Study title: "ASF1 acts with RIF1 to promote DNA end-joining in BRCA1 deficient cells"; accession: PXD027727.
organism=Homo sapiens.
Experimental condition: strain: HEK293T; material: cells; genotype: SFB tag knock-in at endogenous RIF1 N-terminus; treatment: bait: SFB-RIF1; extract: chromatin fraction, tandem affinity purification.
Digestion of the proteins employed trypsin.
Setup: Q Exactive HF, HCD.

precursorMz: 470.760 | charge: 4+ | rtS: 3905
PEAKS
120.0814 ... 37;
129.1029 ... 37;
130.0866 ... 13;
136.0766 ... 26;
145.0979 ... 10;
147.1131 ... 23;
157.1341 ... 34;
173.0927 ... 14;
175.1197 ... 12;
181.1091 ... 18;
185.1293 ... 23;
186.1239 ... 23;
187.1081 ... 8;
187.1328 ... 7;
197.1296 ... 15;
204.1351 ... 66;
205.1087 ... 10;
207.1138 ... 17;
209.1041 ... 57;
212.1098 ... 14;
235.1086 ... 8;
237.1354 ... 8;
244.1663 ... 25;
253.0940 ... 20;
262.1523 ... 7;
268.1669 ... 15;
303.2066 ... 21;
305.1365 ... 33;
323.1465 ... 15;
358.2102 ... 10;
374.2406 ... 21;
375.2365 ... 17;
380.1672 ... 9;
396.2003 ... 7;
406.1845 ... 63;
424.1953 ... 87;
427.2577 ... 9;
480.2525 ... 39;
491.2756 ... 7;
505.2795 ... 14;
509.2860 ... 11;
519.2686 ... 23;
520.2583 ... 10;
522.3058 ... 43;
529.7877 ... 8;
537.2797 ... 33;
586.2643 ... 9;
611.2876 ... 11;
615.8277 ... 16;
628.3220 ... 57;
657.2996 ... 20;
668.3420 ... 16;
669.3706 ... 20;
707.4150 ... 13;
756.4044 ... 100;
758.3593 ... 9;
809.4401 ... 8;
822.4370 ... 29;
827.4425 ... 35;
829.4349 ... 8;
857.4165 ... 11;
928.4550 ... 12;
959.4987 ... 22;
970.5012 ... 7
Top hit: HANTLITAVHDSFVAVGK (prob. 99%)
Modified residues: none
Formula: C84H134N24O25
Monoisotopic mass: 1878.9952 Da
Explained intensity: 55%
Backbone bonds with an ion: 12 of 17
Protein's organism: Homo sapiens
Residues the ladder does not order: H1-A2, T7-V9, S12-V14
Peak identities:
| m/z | ion |
|---|---|
| 120.0814 | immonium F |
| 129.1029 | y(1)-H2O |
| 130.0866 | y(1)-NH3 |
| 145.0979 | internal TA-CO |
| 147.1131 | y(1) |
| 173.0927 | internal TA |
| 181.1091 | a(2) |
| 186.1239 | y(2)-H2O |
| 187.1081 | y(2)-NH3 |
| 204.1351 | y(2) |
| 207.1138 | internal SF-CO |
| 209.1041 | b(2) |
| 235.1086 | internal SF |
| 237.1354 | internal VH |
| 253.0940 | internal HD |
| 303.2066 | y(3) |
| 305.1365 | b(3)-H2O |
| 323.1465 | b(3) |
| 374.2406 | y(4) |
| 396.2003 | a(4) |
| 406.1845 | b(4)-H2O |
| 424.1953 | b(4) |
| 480.2525 | y(9)++ |
| 509.2860 | a(5) |
| 519.2686 | b(5)-H2O |
| 520.2583 | b(5)-NH3 |
| 529.7877 | b(10)++ |
| 537.2797 | b(5) |
| 615.8277 | y(12)++ |
| 707.4150 | y(7) |
| 959.4987 | y(9) |